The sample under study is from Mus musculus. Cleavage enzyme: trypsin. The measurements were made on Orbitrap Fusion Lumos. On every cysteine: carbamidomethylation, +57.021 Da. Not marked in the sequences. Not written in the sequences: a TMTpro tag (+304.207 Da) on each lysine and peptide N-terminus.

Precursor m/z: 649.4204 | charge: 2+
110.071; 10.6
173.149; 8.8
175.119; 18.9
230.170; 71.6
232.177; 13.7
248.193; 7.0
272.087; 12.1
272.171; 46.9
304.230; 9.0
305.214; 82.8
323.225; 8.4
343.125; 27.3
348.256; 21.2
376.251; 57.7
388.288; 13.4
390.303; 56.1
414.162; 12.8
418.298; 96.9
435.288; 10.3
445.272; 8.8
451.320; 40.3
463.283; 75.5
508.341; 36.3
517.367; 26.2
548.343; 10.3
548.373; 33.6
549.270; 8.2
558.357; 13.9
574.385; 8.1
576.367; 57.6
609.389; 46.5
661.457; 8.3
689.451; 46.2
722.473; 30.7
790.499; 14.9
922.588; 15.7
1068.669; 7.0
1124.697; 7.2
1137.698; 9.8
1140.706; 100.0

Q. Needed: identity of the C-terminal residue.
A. The residue is lysine (K).

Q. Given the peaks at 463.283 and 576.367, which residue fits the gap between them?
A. The observed gap, 113.084, agrees with the residue mass of leucine or isoleucine (L/I), 113.084.

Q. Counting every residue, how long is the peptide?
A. 7 amino acid residues.

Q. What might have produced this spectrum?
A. ASILTGK (99%)

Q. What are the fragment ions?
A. 305.21: whole tag | 348.26: a1 | 376.25: b1 | 435.29: a2 | 445.27: b2-H2O | 451.32: y1 | 463.28: b2 | 508.34: y2 | 548.37: a3 | 558.36: b3-H2O | 576.37: b3 | 609.39: y3 | 661.46: a4 | 689.45: b4 | 722.47: y4 | 790.50: b5 | 922.59: y6

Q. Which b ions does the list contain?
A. b1, b2, b3, b4 and b5.

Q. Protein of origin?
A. N-acetylglucosamine-6-sulfatase (Gns, Q8BFR4), residues 88 to 94; it is shared, with other genes numbering 1.

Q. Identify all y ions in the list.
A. y1, y2, y3, y4 and y6.